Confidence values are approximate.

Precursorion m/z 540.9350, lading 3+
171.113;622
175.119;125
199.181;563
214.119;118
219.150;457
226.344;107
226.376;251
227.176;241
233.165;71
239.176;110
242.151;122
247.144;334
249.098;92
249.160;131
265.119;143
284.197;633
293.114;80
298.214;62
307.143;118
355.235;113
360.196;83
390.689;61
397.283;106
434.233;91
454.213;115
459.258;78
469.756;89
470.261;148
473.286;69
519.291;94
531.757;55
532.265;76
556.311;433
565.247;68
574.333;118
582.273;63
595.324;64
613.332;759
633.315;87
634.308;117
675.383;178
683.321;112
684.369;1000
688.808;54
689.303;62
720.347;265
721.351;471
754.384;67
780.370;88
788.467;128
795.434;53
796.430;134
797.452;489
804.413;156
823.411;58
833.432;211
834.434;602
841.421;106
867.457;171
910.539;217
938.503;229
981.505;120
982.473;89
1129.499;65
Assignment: LIQHFDSPTQFC[Carbamidomethyl]K [0.95]
Mods: carbamidomethylation on C12; Bond coverage: 9 of 12; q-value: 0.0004; Termini: one end was not made by the enzyme; Residues the ladder does not order: F5-D6, C12-K13
Assignments:
171.113;622 (?)
175.119;125 (?)
199.181;563 (a2)
214.119;118 (?)
219.150;457 (?)
226.344;107 (?)
226.376;251 (?)
227.176;241 (b2)
233.165;71 (?)
239.176;110 (?)
242.151;122 (?)
247.144;334 (?)
249.098;92 (?)
249.160;131 (?)
265.119;143 (?)
284.197;633 (?)
293.114;80 (?)
298.214;62 (?)
307.143;118 (y2)
355.235;113 (b3)
360.196;83 (?)
390.689;61 (y6^2)
397.283;106 (?)
434.233;91 (?)
454.213;115 (y3)
459.258;78 (?)
469.756;89 (?)
470.261;148 (?)
473.286;69 (?)
519.291;94 (?)
531.757;55 (?)
532.265;76 (?)
556.311;433 (?)
565.247;68 (y9^2)
574.333;118 (?)
582.273;63 (y4)
595.324;64 (?)
613.332;759 (?)
633.315;87 (?)
634.308;117 (?)
675.383;178 (?)
683.321;112 (y5)
684.369;1000 (?)
688.808;54 (y11-18^2)
689.303;62 (y11-17^2)
720.347;265 (?)
721.351;471 (?)
754.384;67 (b6)
780.370;88 (y6)
788.467;128 (?)
795.434;53 (?)
796.430;134 (?)
797.452;489 (?)
804.413;156 (?)
823.411;58 (b7-18)
833.432;211 (?)
834.434;602 (?)
841.421;106 (b7)
867.457;171 (?)
910.539;217 (?)
938.503;229 (?)
981.505;120 (?)
982.473;89 (?)
1129.499;65 (y9)

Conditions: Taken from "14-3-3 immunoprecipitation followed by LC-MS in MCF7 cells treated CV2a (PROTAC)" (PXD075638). Sample origin: Homo sapiens. Pan-14-3-3 antibody immunoprecipitation from 1 mg lysate on protein A/G magnetic beads, on-bead trypsin digestion, C18 desalting; nanoLC C18 50 cm, 68 min gradient, Orbitrap Exploris 480, DDA HCD positive mode. Recorded for this sample: strain: MCF7; material: cells; extract: pan-14-3-3 immunoprecipitation. Proteins were digested with trypsin. Acquired on Orbitrap Exploris 480 with HCD.